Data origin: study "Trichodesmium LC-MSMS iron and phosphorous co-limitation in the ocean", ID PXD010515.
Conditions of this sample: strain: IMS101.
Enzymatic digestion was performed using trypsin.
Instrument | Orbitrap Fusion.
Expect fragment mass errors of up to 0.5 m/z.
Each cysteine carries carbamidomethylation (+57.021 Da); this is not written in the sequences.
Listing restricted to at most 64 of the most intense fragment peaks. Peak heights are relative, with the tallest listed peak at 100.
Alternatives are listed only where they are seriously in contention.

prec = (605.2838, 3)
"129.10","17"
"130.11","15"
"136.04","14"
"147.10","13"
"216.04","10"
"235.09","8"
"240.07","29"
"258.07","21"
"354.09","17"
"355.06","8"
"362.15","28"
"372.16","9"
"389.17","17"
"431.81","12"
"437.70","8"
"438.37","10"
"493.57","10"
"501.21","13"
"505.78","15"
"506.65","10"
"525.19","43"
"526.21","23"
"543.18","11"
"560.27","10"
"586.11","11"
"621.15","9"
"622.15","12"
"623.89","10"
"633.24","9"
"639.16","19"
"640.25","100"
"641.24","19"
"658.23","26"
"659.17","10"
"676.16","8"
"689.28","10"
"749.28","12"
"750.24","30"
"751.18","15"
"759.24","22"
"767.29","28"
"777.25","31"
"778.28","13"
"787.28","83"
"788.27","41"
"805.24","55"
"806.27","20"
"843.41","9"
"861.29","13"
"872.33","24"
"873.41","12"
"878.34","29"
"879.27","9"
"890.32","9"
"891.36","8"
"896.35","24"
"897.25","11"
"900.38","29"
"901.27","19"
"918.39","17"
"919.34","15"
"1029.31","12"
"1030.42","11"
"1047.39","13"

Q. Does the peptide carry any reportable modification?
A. No modification to report.

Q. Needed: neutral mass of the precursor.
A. 1812.830 Da. Working: subtract the proton mass 1.00728 from the m/z, then multiply by 3.

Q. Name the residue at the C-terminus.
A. Lysine (K)

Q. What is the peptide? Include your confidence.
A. {"EQERDFIEQNYSQK": 0.95}

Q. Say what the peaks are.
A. 129.10 is y1-H2O; 136.04 is imm(Y); 147.10 is y1; 240.07 is b2-H2O; 258.07 is b2; 362.15 is y3; 525.19 is y4; 543.18 is b4; 639.16 is y5; 640.25 is b5-H2O; 658.23 is b5; 659.17 is b5 13C; 749.28 is y6-H2O; 750.24 is y6-NH3; 751.18 is y6-NH3 13C; 767.29 is y6; 777.25 is a6; 787.28 is b6-H2O; 788.27 is b6-H2O 13C; 805.24 is b6; 806.27 is b6 13C; 896.35 is y7; 897.25 is y7 13C; 900.38 is b7-H2O; 901.27 is b7-H2O 13C; 918.39 is b7; 1047.39 is b8

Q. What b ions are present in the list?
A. b2, b4, b5, b6, b7 and b8.

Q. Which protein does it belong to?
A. Uncharacterized protein (Tery_1512, Q115M7), residues 286 to 299.

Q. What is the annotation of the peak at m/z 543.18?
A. m/z 543.18 is labelled b4, which refers to the first 4 residues (EQER), charge 1+.